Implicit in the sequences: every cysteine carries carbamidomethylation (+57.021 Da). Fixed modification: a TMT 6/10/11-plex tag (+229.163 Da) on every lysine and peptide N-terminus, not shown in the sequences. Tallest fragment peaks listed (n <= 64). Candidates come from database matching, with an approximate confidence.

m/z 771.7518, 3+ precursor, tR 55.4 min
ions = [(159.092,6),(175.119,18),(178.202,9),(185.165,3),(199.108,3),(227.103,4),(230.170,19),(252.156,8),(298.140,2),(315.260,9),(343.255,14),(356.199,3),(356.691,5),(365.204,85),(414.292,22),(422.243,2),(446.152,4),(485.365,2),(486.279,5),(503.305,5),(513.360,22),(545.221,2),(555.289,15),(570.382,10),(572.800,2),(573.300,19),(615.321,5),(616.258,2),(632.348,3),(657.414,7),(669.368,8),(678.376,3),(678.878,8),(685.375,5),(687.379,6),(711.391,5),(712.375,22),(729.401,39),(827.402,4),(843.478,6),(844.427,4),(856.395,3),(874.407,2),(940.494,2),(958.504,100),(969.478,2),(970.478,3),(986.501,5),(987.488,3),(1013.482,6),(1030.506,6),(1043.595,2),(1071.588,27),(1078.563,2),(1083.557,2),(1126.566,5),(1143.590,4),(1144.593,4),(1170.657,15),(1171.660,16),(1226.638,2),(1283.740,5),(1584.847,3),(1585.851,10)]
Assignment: IAVGSDADIVIWDPEATRR 99%
Modifications: only the fixed ones
Elemental formula: C99[13C]4H166N27[15N]O32
Monoisotopic mass: 2312.2327 Da
Error: +0.4 ppm
Bonds covered: 15 of 18
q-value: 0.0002
Protein: Dihydropyrimidinase (Dpys, Q9EQF5)
Residues: 395-413
Measured neutral mass: 2312.234 Da
Peak assignments: 159.092 (imm(W)), 175.119 (y1), 199.108 (int(PE-CO)), 227.103 (int(PE)), 230.170 (cleaved tag), 252.156 (y4 2+), 298.140 (int(PEA)), 315.260 (a1), 343.255 (b1), 356.199 (y6-H2O 2+), 356.691 (y6-NH3 2+), 365.204 (y6 2+), 414.292 (b2), 485.365 (a3), 486.279 (y4-NH3), 503.305 (y4), 513.360 (b3), 555.289 (int(PEATR)), 570.382 (b4), 615.321 (y5-NH3), 632.348 (y5), 657.414 (b5), 669.368 (y11-H2O 2+), 678.376 (y11 2+), 711.391 (y6-H2O), 712.375 (y6-NH3), 729.401 (y6), 827.402 (y7-NH3), 843.478 (b7), 844.427 (y7), 940.494 (b8-H2O), 958.504 (b8), 1013.482 (y8-NH3), 1030.506 (y8), 1043.595 (a9), 1071.588 (b9), 1126.566 (y9-NH3), 1143.590 (y9), 1144.593 (y9 M+1), 1170.657 (b10), 1171.660 (b10 M+1), 1283.740 (b11), 1584.847 (b13)

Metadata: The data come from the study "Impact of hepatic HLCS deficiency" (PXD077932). The sample analysed here came from Mus musculus. Recorded for this sample: run type: fraction series; material: liver; genotype: Hlcs floxed; time: 24 h fasted; tmt mix: eGFP-injected control and iCre-injected Hlcs liver knockout; fraction: 2. Protein cleavage by trypsin. Mass spectrometer: Orbitrap Fusion Lumos. Fragmentation method: HCD.